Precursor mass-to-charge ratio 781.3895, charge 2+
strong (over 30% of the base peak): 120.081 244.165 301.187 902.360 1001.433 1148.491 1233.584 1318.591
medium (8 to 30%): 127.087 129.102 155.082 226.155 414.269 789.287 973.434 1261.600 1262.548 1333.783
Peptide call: (+27.99)-RC(+57.02)EEEGIVFIGPK
Match probability: 0.70
Precursor neutral mass: 1560.764 Da
Explained peaks:
120.081: imm F
127.087: internal GP-CO
129.102: y1-H2O
155.082: internal GP
226.155: y2-H2O
244.165: y2
301.187: y3
414.269: y4
789.287: b6
902.360: b7
973.434: a8
1001.433: b8
1148.491: b9
1233.584: a10
1261.600: b10
1318.591: b11

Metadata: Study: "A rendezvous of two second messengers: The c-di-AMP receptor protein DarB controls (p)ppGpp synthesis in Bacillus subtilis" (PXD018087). The sample was obtained from Bacillus subtilis subsp. subtilis str. 168. The study sought binding partners of the c-di-AMP receptor protein DarB in Bacillus subtilis. His-tagged DarB immobilised on a Ni-NTA column was incubated with B. subtilis crude extract, with an empty vector column as control. In vivo, Strep-tagged DarB or an empty vector was enriched from cells grown at low or high potassium, and co-eluting proteins were identified by LC-MS/MS of gel bands. Recorded for this sample: strain: 168; material: affinity pull-down eluate; extract: SDS-PAGE gel band, in-gel trypsin digest. Proteolysis: trypsin. For these spectra the fragmentation method was HCD.